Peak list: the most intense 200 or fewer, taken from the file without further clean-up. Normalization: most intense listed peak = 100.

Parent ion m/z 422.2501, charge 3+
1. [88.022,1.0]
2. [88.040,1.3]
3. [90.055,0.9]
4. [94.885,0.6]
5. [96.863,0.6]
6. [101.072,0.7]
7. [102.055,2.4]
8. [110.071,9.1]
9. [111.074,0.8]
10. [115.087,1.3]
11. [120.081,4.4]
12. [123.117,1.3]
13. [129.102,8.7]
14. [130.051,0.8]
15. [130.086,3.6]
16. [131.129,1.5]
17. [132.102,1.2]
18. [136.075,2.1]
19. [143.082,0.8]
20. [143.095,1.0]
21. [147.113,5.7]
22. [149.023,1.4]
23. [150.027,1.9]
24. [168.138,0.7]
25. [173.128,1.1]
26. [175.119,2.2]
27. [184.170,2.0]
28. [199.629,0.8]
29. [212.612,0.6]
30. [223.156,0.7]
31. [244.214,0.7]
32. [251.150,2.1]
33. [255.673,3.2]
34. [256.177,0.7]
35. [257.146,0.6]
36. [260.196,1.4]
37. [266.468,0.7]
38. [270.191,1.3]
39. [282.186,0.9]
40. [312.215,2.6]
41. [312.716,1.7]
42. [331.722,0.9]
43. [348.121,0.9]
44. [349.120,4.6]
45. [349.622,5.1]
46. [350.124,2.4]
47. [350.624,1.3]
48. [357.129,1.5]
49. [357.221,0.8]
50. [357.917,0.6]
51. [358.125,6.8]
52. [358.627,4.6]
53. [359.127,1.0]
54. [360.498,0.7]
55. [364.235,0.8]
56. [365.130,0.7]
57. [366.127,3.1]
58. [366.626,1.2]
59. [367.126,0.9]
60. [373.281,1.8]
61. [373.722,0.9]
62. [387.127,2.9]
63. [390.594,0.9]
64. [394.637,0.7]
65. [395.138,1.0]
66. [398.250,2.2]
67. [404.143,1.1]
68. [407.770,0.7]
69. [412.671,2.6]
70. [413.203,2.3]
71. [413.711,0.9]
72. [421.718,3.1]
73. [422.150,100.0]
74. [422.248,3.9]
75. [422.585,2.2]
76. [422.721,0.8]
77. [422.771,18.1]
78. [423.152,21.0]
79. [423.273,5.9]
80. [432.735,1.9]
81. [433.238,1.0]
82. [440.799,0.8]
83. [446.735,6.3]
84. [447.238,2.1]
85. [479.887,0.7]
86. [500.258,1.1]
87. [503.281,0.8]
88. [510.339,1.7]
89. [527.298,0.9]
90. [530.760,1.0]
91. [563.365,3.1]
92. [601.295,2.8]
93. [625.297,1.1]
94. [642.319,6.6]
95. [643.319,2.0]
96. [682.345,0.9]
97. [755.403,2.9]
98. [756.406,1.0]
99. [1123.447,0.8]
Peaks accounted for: 147.113 y1, 260.196 y2, 373.281 y3, 510.339 y4, 255.673 y4 2+, 312.215 y5 2+, 270.191 b2, 398.250 b3, 199.629 b3 2+, 527.298 b4, 642.319 b5, 755.403 b6, 446.735 b7 2+, 503.281 b8 2+, 129.102 y1-H2O, 130.086 y1-NH3, 625.297 b5-NH3, 422.248 prec 3+, 364.235 internal-LHI, 88.040 D immonium, 101.072 Q immonium, 102.055 E immonium, 110.071 H immonium, 111.074 H immonium M+1, 256.177 y4 2+ M+1, 312.716 y5 2+ M+1, 422.585 prec 3+ M+1, 447.238 b7 2+ M+1, 643.319 b5 M+1, 756.406 b6 M+1
Interpretation: RLQEDLHILK, probability 0.99
PTMs: none | Molecular formula: C56H97N17O16 | Calculated mass: 1263.7299 Da | Error: -1.1 ppm | Protein's organism: Homo sapiens | Residues the ladder does not order: R1-L2

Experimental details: In terms of species, the sample is from Homo sapiens. The sample: material: kidney tumour tissue; clinical group: renal cell carcinoma; extract: HLA class I immunopeptides (W6/32 immunoprecipitation); fraction: 3. No protease was used to prepare these peptides. MS instrument: Q Exactive HF.